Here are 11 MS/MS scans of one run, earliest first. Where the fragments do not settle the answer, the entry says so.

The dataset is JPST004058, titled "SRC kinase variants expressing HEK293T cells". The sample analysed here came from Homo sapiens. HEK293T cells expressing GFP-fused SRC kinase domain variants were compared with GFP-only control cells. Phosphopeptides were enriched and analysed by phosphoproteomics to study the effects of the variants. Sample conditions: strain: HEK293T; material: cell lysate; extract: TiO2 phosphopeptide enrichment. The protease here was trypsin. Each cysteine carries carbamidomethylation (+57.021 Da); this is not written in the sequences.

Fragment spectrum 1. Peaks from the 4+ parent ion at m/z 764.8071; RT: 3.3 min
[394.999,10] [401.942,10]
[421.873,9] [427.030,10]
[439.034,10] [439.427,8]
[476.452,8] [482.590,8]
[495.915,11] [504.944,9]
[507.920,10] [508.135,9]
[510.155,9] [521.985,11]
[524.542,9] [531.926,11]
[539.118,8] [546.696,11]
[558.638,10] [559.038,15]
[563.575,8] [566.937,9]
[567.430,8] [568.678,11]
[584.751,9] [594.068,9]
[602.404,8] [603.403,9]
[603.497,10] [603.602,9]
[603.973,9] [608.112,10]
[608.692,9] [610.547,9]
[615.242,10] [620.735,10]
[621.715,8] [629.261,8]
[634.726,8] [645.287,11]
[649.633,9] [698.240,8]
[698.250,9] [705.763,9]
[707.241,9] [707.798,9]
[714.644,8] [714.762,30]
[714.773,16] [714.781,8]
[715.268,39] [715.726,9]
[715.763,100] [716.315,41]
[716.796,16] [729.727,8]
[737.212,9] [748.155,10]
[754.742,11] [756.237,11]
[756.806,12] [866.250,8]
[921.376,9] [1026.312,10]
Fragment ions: none made
Match: no peptide assigned

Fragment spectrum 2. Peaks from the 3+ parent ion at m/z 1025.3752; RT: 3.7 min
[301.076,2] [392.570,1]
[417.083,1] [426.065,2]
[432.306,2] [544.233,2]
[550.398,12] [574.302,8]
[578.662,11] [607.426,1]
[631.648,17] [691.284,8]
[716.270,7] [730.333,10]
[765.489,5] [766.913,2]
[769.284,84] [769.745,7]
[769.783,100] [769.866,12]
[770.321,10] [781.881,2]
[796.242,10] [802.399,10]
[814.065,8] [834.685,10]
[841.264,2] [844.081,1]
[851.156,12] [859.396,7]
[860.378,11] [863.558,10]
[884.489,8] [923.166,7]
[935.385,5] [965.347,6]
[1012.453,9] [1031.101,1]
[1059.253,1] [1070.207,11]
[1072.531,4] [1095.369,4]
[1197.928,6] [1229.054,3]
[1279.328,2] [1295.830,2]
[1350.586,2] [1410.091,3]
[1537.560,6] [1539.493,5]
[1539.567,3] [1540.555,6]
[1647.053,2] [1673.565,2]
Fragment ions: none made
Match: unknown

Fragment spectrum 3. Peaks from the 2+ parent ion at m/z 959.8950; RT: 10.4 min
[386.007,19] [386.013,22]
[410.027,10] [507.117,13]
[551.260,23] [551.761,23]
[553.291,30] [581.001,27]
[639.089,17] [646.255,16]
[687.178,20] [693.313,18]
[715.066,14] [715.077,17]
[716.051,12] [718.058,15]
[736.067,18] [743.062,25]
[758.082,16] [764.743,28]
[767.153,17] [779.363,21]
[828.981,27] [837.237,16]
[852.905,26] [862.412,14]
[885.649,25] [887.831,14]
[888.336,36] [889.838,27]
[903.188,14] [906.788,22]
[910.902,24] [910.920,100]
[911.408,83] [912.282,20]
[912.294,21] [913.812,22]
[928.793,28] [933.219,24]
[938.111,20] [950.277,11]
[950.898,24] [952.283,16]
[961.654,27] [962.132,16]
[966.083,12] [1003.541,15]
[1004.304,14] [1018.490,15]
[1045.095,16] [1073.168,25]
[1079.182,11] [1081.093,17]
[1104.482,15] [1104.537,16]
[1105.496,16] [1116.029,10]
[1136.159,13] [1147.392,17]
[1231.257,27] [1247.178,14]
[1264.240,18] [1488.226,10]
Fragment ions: none made
Match: no confident match

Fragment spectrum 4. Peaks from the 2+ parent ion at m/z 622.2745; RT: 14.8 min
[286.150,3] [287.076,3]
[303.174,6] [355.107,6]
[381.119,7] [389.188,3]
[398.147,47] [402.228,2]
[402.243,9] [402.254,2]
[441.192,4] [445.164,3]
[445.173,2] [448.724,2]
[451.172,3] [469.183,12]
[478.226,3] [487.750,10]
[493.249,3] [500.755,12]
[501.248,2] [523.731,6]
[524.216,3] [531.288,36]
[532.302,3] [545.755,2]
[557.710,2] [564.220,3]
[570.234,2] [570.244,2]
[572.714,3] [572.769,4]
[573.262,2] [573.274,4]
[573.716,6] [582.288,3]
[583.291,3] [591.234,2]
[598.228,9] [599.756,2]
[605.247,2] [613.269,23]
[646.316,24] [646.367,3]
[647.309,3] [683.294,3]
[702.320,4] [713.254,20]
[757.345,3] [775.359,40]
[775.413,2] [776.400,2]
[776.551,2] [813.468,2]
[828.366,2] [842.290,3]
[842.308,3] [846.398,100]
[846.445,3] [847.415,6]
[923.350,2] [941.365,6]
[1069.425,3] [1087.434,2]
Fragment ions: none made
Match: not identified

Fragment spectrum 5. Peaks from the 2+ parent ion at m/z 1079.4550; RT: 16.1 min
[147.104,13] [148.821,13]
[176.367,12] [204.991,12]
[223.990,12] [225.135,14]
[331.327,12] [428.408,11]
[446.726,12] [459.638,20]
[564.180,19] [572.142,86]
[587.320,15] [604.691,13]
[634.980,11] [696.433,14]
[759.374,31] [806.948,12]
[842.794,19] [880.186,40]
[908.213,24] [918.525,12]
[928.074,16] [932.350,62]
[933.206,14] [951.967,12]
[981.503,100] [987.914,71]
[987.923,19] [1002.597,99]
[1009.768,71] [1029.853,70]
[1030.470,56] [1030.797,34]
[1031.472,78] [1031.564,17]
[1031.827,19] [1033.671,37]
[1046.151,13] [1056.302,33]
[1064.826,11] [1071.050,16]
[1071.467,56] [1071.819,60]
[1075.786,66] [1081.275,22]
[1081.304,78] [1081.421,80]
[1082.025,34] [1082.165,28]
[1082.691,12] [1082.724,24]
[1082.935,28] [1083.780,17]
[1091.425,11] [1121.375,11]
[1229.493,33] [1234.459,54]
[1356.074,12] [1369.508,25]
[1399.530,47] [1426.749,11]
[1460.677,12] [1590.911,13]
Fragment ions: none made
Match: no reliable match

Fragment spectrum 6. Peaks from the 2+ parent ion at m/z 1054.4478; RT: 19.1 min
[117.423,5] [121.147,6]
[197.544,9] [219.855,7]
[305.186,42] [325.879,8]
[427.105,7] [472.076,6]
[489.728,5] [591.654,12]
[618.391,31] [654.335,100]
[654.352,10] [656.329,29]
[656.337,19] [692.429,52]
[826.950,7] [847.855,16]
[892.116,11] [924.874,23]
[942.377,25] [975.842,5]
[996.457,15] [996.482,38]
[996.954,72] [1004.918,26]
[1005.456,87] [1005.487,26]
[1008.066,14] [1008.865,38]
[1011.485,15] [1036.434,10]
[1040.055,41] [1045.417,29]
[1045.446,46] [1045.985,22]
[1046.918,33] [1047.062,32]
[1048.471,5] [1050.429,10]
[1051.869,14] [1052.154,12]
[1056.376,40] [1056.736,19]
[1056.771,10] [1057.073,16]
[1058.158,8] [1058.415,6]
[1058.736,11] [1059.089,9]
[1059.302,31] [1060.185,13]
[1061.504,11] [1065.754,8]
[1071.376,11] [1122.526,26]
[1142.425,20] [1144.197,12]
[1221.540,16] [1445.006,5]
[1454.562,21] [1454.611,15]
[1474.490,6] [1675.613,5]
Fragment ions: y3 = 305.186 | b5 = 654.335 | prec-H3PO4^2+ = 1005.456 | prec-H2O^2+ = 1045.446 | b10-H2O = 1122.526 | y10 = 1142.425 | y13 = 1454.562
Match: FIHQQPQSSSPVY(+79.97)GS(+79.97)SAK [long shot]; else FIHQQPQSSS(+79.97)PVY(+79.97)GSSAK [long shot]; else FIHQQPQSSS(+79.97)PVYGS(+79.97)SAK [long shot]
Same sequence; the site is what is uncertain.

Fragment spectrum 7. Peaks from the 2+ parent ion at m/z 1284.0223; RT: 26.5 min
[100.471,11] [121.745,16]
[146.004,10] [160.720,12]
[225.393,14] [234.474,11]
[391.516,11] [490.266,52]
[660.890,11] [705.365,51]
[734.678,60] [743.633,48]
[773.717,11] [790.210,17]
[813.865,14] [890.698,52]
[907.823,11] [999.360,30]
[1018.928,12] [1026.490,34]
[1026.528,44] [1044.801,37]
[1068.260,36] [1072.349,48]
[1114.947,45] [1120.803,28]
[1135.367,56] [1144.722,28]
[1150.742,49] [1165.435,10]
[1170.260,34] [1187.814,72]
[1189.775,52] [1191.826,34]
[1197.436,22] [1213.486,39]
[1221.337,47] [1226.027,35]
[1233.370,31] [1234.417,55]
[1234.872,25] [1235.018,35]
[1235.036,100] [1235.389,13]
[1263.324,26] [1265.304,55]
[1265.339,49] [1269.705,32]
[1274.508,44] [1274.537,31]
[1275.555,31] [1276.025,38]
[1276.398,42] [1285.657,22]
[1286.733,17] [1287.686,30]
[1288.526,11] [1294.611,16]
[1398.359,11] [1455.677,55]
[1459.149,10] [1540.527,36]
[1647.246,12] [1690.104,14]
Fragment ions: none made
Match: none found

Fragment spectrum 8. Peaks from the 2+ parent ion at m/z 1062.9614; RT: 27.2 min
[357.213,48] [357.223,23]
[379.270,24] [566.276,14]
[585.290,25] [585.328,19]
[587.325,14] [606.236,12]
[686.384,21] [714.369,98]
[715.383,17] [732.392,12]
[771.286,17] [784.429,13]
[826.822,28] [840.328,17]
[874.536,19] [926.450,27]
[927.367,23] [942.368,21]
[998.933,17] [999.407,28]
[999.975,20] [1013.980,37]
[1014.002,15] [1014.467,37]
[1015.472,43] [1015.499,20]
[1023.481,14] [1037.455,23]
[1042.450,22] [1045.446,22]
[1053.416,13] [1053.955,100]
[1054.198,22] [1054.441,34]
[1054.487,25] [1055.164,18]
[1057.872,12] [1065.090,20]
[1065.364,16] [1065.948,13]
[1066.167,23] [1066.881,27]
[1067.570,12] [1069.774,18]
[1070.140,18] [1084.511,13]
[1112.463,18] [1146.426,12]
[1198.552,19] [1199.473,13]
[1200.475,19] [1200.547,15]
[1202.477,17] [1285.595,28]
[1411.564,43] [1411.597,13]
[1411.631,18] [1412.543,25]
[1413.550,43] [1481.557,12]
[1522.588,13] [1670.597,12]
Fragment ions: b3 = 357.213 | b5 = 585.328 | y4 = 606.236 | b6 = 714.369 | y14-NH3^2+ = 826.822 | y6 = 840.328 | b8 = 926.450 | y7 = 927.367 | y16^2+ = 942.368 | prec-H3PO4^2+ = 1013.980 | prec-H2O^2+ = 1053.955 | prec-NH3^2+ = 1054.441 | b10 = 1084.511 | y9 = 1112.463 | b11 = 1198.552 | y10 = 1199.473 | y10 iso1 = 1200.475 | b12 = 1285.595 | y12 = 1411.564 | y13-H2O = 1522.588
Match: KLDVEEPDSANSSFY(+79.97)STR [very likely]; else KLDVEEPDSANSSFYS(+79.97)TR [long shot]
Same sequence; the site is what is uncertain.
Modified residues: phosphorylation on Y15
Molecular formula: C87H134N23O37P
Error: +1.6 ppm
From protein: Nuclear mitotic apparatus protein 1 (NUMA1, Q14980)
Location: 1822-1839

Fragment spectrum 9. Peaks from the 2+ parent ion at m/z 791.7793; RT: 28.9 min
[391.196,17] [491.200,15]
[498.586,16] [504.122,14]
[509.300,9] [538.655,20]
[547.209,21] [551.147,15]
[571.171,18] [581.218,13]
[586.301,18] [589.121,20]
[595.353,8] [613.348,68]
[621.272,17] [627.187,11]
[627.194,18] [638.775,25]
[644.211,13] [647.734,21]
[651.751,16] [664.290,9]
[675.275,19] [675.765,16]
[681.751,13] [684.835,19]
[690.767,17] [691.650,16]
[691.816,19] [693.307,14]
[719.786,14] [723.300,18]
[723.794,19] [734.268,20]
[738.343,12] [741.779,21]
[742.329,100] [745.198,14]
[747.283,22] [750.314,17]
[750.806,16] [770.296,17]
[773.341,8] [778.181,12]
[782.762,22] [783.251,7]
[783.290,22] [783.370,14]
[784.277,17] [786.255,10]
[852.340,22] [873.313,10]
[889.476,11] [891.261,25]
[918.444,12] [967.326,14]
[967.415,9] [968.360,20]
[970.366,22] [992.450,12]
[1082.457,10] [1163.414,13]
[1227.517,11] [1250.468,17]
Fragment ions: y3 = 391.196 | y5-NH3 = 675.275 | y10-H2O^2+ = 681.751 | y11^2+ = 734.268 | prec-H2O^2+ = 782.762 | prec-NH3^2+ = 783.251 | y6 = 852.340 | b7 = 891.261
Match: DSGY(+79.97)IDCWDSER [toss-up]; else DS(+79.97)GYIDCWDSER [long shot]
Same sequence; the site is what is uncertain.

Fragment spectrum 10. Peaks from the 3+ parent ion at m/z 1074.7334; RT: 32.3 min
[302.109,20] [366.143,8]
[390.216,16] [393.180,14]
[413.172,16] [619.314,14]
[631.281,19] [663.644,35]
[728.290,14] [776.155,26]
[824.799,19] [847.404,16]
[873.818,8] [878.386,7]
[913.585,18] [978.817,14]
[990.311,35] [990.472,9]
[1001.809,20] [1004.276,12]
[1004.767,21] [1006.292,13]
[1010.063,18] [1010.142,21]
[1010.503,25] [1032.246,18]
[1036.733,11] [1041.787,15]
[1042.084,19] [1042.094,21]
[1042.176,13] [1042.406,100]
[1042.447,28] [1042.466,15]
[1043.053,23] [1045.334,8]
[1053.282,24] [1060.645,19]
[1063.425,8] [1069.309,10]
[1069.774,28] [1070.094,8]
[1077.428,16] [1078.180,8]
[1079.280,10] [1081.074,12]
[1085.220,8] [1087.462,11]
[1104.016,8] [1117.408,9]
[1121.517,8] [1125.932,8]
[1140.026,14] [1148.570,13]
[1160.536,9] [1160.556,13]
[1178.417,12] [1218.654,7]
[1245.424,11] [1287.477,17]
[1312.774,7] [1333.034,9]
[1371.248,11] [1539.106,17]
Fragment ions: none made
Match: no confident match

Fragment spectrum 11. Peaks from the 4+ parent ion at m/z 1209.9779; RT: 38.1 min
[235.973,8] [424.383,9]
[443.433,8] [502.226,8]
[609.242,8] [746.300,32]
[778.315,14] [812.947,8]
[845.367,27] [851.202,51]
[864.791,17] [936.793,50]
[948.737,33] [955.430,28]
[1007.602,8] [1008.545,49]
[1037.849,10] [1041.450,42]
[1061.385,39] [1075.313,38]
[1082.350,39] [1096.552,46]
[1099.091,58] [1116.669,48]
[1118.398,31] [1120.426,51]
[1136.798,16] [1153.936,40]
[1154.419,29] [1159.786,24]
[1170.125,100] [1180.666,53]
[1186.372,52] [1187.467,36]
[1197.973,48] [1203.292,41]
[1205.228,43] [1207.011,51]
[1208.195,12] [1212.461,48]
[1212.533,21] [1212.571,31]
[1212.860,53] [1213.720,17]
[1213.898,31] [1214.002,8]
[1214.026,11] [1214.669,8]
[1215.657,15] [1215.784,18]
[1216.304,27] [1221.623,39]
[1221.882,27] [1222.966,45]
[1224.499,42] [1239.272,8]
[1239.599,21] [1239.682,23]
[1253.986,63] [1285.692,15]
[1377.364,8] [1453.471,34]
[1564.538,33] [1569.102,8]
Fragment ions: none made
Match: no confident match